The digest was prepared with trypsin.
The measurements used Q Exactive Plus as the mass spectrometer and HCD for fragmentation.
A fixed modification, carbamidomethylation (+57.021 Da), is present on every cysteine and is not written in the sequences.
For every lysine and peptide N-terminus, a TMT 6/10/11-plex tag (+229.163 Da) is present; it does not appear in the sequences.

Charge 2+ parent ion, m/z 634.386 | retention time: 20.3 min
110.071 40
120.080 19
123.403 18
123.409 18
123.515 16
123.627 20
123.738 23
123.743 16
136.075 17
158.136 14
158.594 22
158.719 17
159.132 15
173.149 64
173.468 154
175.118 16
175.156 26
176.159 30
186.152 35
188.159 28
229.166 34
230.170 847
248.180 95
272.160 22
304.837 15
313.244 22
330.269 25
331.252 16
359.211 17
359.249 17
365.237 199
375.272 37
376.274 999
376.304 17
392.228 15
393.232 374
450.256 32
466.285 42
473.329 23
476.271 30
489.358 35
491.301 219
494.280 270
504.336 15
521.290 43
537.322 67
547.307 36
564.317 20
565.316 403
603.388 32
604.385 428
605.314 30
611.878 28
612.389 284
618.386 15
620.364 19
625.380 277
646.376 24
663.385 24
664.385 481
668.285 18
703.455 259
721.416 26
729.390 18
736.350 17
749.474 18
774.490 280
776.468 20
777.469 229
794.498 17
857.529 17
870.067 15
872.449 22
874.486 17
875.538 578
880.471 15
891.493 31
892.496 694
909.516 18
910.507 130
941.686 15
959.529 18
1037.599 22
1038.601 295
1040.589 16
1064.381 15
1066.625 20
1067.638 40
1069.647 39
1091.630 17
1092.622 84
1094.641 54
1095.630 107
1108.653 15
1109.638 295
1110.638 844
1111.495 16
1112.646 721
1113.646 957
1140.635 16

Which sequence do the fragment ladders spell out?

Charge 2+ and m/z 634.386 put the neutral mass of the precursor at 1266.757 Da.

y ions in order from the C-terminus, measured from water plus a proton (19.018):
y1 376.274: +357.256 = K(+229.16)
y2 491.301: +115.027 = D
y3 604.385: +113.084 = L/I
y4 703.455: +99.070 = V
y5 774.490: +71.035 = A
y6 875.538: +101.048 = T
Delta mass, final y ion to intact peptide (MH+): 392.23 = Y with the terminal +229.16

b series, reading in from the N-terminus, initial value a proton (1.007):
b1 393.232: +392.225 = Y with the terminal +229.16
b2 494.280: +101.048 = T
b3 565.316: +71.036 = A
b4 664.385: +99.069 = V
b5 777.469: +113.084 = L/I
b6 892.496: +115.027 = D
MH+ minus water minus the last b ion: 357.26 = K(+229.16)

The matched peptide is YTAVLDK, calculated mass 1266.759 Da. Telling L from I takes more than these masses.

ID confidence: confident, 99%
Fragment matches: 376.274: y(1) | 491.301: y(2) | 604.385: y(3) | 703.455: y(4) | 774.490: y(5) | 875.538: y(6) | 393.232: b(1) | 494.280: b(2) | 565.316: b(3) | 664.385: b(4) | 777.469: b(5) | 892.496: b(6) | 359.249: y(1)-NH3 | 857.529: y(6)-H2O | 476.271: b(2)-H2O | 547.307: b(3)-H2O | 646.376: b(4)-H2O | 874.486: b(6)-H2O | 365.237: a(1) | 466.285: a(2) | 537.322: a(3) | 749.474: a(5) | 625.380: precursor-H2O(2+) | 272.160: internal TAV | 136.075: imm Y | 230.170: intact tag